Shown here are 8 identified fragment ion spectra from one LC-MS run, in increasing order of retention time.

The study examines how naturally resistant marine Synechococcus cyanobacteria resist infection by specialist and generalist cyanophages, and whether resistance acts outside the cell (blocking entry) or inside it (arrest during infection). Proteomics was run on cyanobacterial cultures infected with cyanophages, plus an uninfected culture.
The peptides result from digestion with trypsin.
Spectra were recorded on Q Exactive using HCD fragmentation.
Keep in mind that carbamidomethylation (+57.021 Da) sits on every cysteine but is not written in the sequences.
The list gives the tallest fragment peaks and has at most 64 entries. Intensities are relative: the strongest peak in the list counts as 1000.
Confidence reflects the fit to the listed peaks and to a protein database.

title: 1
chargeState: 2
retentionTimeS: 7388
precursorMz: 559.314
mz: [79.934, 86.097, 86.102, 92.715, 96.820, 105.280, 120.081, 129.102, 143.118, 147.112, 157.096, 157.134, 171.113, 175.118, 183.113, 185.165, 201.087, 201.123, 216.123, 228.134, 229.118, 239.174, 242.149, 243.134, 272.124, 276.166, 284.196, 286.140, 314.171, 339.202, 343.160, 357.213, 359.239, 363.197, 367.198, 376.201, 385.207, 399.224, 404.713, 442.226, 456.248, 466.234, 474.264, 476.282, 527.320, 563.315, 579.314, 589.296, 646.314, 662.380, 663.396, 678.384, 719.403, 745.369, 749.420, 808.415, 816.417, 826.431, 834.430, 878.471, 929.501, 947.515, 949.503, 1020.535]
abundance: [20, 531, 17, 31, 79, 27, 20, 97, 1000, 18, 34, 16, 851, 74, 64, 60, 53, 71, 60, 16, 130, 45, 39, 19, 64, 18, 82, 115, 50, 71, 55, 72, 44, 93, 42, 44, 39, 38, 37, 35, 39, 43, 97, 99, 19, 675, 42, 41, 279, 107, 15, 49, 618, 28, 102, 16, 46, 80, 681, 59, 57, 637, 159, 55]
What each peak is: y1 +R = 175.118 | y2 +T = 276.166 | y3 +S = 363.197 | y4 +L = 476.282 | y5 +S = 563.315 | y6 +V = 662.380 | y7 +G = 719.403 | y8 +D = 834.430 | y9 +L = 947.515 | y9²⁺ = 474.264 | b2 +AV = 171.113 | b3 +L = 284.196 | b4 +D = 399.224 | b5 +G = 456.248 | y8-H2O = 816.417 | y9-H2O = 929.501 | a2 = 143.118 | GV-CO internal = 129.102 | GV internal = 157.096 | SL-H2O internal = 183.113 | SL internal = 201.123 | LD internal = 229.118 | DGV internal = 272.124 | LDG internal = 286.140 | GVSL internal = 357.213 | VLDG internal = 385.207 | imm(L/I) = 86.097
Assignment: AVLDGVSLSTR (very strong)
Molecular formula: C47H84N14O17; Monoisotopic mass: 1116.6139 Da; Backbone bonds with an ion: 9 of 10; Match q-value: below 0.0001
Probably co-isolated: VAAEAVLSMTK [z=2] - y1 = 147.112 | b3 = 242.149 | b5 = 442.226 | y4 = 466.234 | y5 = 579.314 | y6 = 678.384 | y7 = 749.420 | y9 = 949.503 | y10 = 1020.535

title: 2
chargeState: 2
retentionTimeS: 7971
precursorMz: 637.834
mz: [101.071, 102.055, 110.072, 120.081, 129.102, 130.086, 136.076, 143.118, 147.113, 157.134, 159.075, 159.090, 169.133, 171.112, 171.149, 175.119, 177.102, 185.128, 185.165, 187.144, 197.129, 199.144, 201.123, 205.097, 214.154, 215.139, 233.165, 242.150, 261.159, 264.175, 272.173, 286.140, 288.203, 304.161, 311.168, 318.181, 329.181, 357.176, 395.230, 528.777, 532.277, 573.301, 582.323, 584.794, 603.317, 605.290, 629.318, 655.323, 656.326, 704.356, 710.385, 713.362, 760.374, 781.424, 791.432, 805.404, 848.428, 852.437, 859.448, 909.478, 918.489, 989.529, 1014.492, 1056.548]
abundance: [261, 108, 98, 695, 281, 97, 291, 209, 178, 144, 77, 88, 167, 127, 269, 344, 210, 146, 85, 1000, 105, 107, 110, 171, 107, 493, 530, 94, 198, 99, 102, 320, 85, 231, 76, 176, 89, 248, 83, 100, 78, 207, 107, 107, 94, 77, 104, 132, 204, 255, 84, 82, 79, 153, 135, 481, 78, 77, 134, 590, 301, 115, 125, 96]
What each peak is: y1 +R = 175.119 | y2 +E = 304.161 | y4 +ID = 532.277 | y5 +A = 603.317 | y6 +T = 704.356 | y7 +T = 805.404 | y8 +L = 918.489 | y9 +A = 989.529 | b3 +GDL = 286.140 | b4 +A = 357.176 | a4 = 329.181 | p-NH3²⁺ = 629.318 | imm(E) = 102.055
Assignment: GDLALTTAIDER (very strong)
Molecular formula: C53H91N15O21; Monoisotopic mass: 1273.6514 Da; Backbone bonds with an ion: 8 of 11; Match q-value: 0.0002

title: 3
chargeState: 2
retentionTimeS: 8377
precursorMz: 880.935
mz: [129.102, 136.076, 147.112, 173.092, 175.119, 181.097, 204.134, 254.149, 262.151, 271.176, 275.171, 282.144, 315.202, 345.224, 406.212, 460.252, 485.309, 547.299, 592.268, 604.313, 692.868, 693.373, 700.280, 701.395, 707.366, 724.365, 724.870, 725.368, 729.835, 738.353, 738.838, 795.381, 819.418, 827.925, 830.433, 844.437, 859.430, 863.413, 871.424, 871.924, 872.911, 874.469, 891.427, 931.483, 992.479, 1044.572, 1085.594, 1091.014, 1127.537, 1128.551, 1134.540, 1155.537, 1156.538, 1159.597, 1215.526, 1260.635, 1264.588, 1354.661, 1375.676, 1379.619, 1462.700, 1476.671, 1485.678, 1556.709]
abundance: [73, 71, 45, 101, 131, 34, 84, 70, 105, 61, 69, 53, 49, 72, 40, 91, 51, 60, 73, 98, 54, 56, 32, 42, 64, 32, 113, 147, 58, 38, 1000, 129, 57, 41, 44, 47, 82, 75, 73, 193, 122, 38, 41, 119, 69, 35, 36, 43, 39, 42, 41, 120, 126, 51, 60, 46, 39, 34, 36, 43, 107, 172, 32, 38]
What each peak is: y1 +R = 175.119 | y2 +S = 262.151 | y6 = 592.268 | y8 +WI = 891.427 | y12 = 1264.588 | y14²⁺ +PN = 738.353 | b2 +TA = 173.092 | y14-NH3²⁺ = 729.835 | b8-H2O = 724.365 | p-H2O²⁺ = 871.924
Assignment: TALPNGTSQWISGADSR (strong)
Molecular formula: C74H117N23O27; Monoisotopic mass: 1759.8489 Da; Backbone bonds with an ion: 7 of 16; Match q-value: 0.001
Probably co-isolated: RFQQFPGMYPTMAGK [z=2] - y1 = 147.112 | y2 = 204.134 | y3 = 275.171 | y4 = 406.212 | y6 = 604.313 | b5 = 707.366 | b8 = 992.479 | b9 = 1155.537

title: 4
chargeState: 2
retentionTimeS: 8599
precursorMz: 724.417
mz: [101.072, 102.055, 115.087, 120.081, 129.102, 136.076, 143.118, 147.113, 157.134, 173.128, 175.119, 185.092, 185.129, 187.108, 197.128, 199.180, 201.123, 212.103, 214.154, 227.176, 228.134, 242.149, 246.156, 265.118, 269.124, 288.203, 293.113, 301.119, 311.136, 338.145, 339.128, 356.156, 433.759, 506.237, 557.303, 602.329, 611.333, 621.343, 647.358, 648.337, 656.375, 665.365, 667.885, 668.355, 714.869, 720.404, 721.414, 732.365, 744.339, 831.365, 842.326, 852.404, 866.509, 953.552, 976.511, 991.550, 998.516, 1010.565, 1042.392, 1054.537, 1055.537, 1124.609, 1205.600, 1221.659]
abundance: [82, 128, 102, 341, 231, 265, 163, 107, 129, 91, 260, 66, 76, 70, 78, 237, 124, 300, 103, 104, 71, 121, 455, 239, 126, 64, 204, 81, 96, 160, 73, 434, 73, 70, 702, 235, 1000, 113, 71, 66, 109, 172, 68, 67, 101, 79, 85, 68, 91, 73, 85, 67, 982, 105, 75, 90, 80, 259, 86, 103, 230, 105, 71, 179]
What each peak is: y1 +R = 175.119 | y2 +A = 246.156 | y5 +PVD = 557.303 | y6 +V = 656.375 | y8 +PL = 866.509 | y8²⁺ = 433.759 | y10 +GS = 1010.565 | y11 +N = 1124.609 | y12 +P = 1221.659 | y12²⁺ = 611.333 | b2 +LL = 227.176 | y12-H2O²⁺ = 602.329 | a2 = 199.180 | SP internal = 185.092 | VP internal = 197.128 | PN internal = 212.103 | PNG internal = 269.124 | PNGS internal = 356.156
Assignment: LLPNGSPLVPVDAR (very strong)
Molecular formula: C65H110N18O19; Monoisotopic mass: 1446.8195 Da; Backbone bonds with an ion: 8 of 13; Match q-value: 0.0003

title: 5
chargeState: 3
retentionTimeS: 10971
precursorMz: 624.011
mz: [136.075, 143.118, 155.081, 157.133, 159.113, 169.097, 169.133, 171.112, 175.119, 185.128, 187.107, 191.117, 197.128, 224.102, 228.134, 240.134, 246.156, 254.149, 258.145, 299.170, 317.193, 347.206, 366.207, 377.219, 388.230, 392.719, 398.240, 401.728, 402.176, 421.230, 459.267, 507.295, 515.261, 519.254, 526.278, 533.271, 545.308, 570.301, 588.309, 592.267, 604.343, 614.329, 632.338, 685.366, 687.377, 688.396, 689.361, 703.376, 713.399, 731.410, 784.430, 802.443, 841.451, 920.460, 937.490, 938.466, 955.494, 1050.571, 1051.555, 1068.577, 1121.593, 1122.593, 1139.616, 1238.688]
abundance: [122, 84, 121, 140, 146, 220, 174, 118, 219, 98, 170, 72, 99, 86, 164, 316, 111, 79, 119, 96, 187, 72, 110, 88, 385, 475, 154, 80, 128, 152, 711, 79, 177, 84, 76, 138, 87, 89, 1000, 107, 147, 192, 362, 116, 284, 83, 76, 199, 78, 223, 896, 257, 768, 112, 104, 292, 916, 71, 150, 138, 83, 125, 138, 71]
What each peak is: y1 +R = 175.119 | y2 +A = 246.156 | y3 +A = 317.193 | y4 +A = 388.230 | y5 +A = 459.267 | y6 +E = 588.309 | y7 +V = 687.377 | y8 +P = 784.430 | y8²⁺ = 392.719 | y9 +G = 841.451 | y9²⁺ = 421.230 | y10 +N = 955.494 | y11 +I = 1068.577 | y12 +A = 1139.616 | y13 +V = 1238.688 | b2 +VS = 187.107 | b3 +A = 258.145 | b6 +FGG = 519.254 | b7 +I = 632.338 | b8 +V = 731.410 | b9 +A = 802.443 | y10-H2O = 937.490 | y10-NH3 = 938.466 | y11-H2O = 1050.571 | y11-NH3 = 1051.555 | y11-NH3²⁺ = 526.278 | y12-NH3 = 1122.593 | b2-H2O = 169.097 | b3-H2O = 240.134 | b7-H2O = 614.329 | b8-H2O = 713.399 | a2 = 159.113 | a7 = 604.343 | GI-CO internal = 143.118 | GP internal = 155.081 | AI-CO internal = 157.133 | PV-CO internal = 169.133 | GI internal = 171.112 | AI internal = 185.128 | PV internal = 197.128 | IN internal = 228.134 | GPV internal = 254.149 | AIN internal = 299.170 | VAIN internal = 398.240
Assignment: VSAFGGIVAINGPVEAAAAR (very strong)
Molecular formula: C83H136N24O25; Monoisotopic mass: 1869.0108 Da; Backbone bonds with an ion: 16 of 19; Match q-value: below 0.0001

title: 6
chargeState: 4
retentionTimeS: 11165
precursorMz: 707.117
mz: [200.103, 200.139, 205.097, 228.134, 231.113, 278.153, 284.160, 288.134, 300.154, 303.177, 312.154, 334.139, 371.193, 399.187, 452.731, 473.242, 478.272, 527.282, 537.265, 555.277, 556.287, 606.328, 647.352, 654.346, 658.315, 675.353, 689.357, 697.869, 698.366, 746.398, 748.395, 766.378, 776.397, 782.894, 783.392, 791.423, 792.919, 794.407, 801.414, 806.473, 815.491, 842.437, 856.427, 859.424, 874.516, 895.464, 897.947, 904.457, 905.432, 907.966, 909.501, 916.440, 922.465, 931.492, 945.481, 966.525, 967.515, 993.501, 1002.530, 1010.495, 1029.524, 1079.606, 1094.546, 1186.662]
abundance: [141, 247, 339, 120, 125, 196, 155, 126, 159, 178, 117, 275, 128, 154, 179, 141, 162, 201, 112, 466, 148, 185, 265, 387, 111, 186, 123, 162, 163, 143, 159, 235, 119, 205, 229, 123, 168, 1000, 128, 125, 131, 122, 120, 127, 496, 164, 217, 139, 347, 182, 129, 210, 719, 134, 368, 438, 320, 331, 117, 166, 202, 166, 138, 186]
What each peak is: y2 +MK = 278.153 | y4 +TV = 478.272 | y5 +Q = 606.328 | y7 +ST = 794.407 | y8 +Q = 922.465 | y9 +A = 993.501 | y10 +T = 1094.546 | b3 +SPV = 284.160 | b4 +D = 399.187 | b6 +GV = 555.277 | b7 +V = 654.346 | b8 +F = 801.414 | b9 +D = 916.440 | b10 +L = 1029.524 | b16²⁺ = 792.919 | y7-H2O = 776.397 | y8-H2O = 904.457 | y8-NH3 = 905.432 | y8-H2O²⁺ = 452.731 | b6-H2O = 537.265 | b18-H2O²⁺ = 907.966 | a4 = 371.193 | a6 = 527.282 | AQ internal = 200.103 | GF internal = 205.097 | PVD internal = 312.154
Assignment: SPVDGVVFDLKPTATGFTAQSTQTVMK (very strong)
Molecular formula: C125H201N31O41S; Monoisotopic mass: 2824.4317 Da; Backbone bonds with an ion: 15 of 26; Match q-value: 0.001

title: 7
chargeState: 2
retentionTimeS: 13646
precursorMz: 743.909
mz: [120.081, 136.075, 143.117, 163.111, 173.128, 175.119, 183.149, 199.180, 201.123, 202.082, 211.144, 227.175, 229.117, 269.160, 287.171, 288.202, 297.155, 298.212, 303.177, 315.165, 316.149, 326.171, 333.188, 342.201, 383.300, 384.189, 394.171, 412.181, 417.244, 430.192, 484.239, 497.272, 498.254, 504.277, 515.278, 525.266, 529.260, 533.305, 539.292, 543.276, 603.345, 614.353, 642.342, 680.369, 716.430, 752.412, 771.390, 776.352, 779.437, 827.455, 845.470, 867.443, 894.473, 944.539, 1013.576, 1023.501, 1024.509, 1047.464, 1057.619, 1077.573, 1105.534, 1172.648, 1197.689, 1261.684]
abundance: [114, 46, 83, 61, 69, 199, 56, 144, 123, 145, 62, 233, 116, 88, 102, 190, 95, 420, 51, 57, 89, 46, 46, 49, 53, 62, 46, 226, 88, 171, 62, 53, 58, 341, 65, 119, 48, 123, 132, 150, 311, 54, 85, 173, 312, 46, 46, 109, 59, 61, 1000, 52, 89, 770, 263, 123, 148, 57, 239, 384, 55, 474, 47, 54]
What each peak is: y1 +R = 175.119 | y2 +L = 288.202 | y3 +E = 417.244 | y4 +S = 504.277 | y5 +V = 603.345 | y6 +L = 716.430 | y7 +E = 845.470 | y8 +V = 944.539 | y9 +L = 1057.619 | y10 +D = 1172.648 | b3 +GGS = 202.082 | b4 +L = 315.165 | b5 +D = 430.192 | b6 +L = 543.276 | b7 +V = 642.342 | b8 +E = 771.390 | y7-H2O = 827.455 | b4-H2O = 297.155 | b5-H2O = 412.181 | b6-H2O = 525.266 | a4 = 287.171 | a6 = 515.278 | a7 = 614.353 | SL-CO internal = 173.128 | SL internal = 201.123 | LD internal = 229.117 | SLD internal = 316.149 | LDL internal = 342.201
Assignment: GGSLDLVELVSELR (very strong)
Molecular formula: C64H111N17O23; Monoisotopic mass: 1485.8039 Da; Backbone bonds with an ion: 11 of 13; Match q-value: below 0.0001

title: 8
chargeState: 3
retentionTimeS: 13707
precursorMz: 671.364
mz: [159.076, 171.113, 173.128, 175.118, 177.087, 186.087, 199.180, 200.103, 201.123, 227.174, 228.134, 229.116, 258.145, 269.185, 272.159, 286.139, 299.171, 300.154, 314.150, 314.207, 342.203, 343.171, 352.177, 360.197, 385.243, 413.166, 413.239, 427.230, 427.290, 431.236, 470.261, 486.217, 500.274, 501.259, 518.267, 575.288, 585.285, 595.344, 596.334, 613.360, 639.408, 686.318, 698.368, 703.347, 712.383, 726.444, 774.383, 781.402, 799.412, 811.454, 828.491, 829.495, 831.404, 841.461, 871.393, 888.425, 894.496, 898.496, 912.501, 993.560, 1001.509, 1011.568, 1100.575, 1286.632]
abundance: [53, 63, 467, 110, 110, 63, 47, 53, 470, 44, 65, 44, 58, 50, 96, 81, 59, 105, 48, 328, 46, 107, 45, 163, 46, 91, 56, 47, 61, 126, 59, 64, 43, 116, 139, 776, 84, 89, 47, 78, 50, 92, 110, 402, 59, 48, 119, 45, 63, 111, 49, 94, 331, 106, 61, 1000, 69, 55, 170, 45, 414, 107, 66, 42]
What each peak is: y1 +R = 175.118 | y3 +GQ = 360.197 | y4 +A = 431.236 | y5 +S = 518.267 | y6 +G = 575.288 | y7 +Q = 703.347 | y7²⁺ = 352.177 | y8 +A = 774.383 | y9 +G = 831.404 | y10 +G = 888.425 | y11 +L = 1001.509 | y11²⁺ = 501.259 | y12 +V = 1100.575 | y14 +DA = 1286.632 | b2 +SL = 201.123 | b3 +L = 314.207 | b4 +L = 427.290 | b6 +DA = 613.360 | b7 +L = 726.444 | b8 +D = 841.461 | b9 +A = 912.501 | b10 +V = 1011.568 | y3-NH3 = 343.171 | y7-NH3 = 686.318 | y10-NH3 = 871.393 | b6-H2O = 595.344 | b9-H2O = 894.496 | b10-H2O = 993.560 | a2 = 173.128 | SA internal = 159.076 | AV internal = 171.113 | QG internal = 186.087 | LL-CO internal = 199.180 | AQ internal = 200.103 | LL internal = 227.174 | LGG internal = 228.134 | LD internal = 229.116 | DAV internal = 286.139 | LGGA internal = 299.171 | LDA internal = 300.154 | LLD internal = 342.203 | LLDA internal = 413.239
Assignment: SLLLDALDAVLGGAQGSAGQR (very strong)
Molecular formula: C85H146N26O30; Monoisotopic mass: 2011.0698 Da; Backbone bonds with an ion: 17 of 20; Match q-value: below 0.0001